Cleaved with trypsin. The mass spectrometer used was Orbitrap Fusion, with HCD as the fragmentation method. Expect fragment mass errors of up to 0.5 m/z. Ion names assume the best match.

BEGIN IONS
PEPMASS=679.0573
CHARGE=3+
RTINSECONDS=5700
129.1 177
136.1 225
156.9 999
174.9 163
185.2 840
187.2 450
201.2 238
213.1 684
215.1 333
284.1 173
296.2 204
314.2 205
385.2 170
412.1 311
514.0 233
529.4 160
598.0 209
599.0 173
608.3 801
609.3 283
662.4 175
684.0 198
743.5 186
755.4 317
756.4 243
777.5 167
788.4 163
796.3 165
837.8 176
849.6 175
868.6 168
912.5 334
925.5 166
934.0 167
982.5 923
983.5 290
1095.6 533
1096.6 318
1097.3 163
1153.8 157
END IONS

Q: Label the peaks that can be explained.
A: 412.1 is y3 +HQK, 608.3 is y5 +PV, 755.4 is y6 +F, 868.6 is y7 +L, 925.5 is y8 +G, 982.5 is y9 +G, 1095.6 is y10 +L, 598.0 is y11^2+ +V, 912.5 is y17^2+, 213.1 is b2 +VL, 314.2 is b3 +T, 129.1 is y1-18, 296.2 is b3-18, 185.2 is a2, 609.3 is y5 iso1, 983.5 is y9 iso1, 1096.6 is y10 iso1

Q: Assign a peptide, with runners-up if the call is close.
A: VLTLEGDLVLGGLFPVHQK, probability 0.99

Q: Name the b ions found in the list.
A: b2 and b3.

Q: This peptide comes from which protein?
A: Metabotropic glutamate receptor 2 (Grm2, Q14BI2), residues 25 to 43.

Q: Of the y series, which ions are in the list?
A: y3, y5, y6, y7, y8, y9, y10, y11 and y17.